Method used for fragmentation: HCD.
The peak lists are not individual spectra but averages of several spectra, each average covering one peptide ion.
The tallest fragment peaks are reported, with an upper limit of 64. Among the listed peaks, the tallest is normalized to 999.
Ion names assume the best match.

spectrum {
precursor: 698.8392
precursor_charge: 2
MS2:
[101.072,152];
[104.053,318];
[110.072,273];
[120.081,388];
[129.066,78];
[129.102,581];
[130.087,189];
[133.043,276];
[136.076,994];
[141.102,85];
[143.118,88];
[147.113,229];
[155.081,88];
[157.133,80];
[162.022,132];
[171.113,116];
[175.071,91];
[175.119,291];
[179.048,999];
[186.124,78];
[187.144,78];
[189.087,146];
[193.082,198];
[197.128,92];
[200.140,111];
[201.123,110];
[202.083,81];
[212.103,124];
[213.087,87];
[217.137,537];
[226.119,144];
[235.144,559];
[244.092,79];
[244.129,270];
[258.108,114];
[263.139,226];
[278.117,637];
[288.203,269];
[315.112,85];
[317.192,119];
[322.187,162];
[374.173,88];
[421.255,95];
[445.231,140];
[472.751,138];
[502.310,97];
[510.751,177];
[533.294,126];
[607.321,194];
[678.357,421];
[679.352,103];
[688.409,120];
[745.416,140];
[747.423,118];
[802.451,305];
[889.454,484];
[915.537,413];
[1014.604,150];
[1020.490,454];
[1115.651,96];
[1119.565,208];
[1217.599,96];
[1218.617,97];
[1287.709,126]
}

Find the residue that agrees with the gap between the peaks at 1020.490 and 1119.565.
The separation is 99.075, consistent with valine (V) at residue mass 99.068.

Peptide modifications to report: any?
Yes, this peptide carries carbamidomethylation on C13.

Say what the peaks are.
m/z 179.05: y1
m/z 278.12: y2
m/z 889.45: b9
m/z 1020.49: b10
m/z 678.36: b7
m/z 104.05: M immonium
m/z 133.04: C(cam) immonium
m/z 110.07: H immonium
m/z 1119.57: b11
m/z 607.32: b6
m/z 510.75: b10++
m/z 322.19: b3
m/z 445.23: b9++
m/z 258.11: internal-GEA
m/z 679.35: b7 isotope
m/z 421.26: b4
m/z 157.13: a2

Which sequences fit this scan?
ALHVGEAPNMVVC[Carbamidomethyl] (prob. 0.99)

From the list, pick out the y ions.
y1 and y2.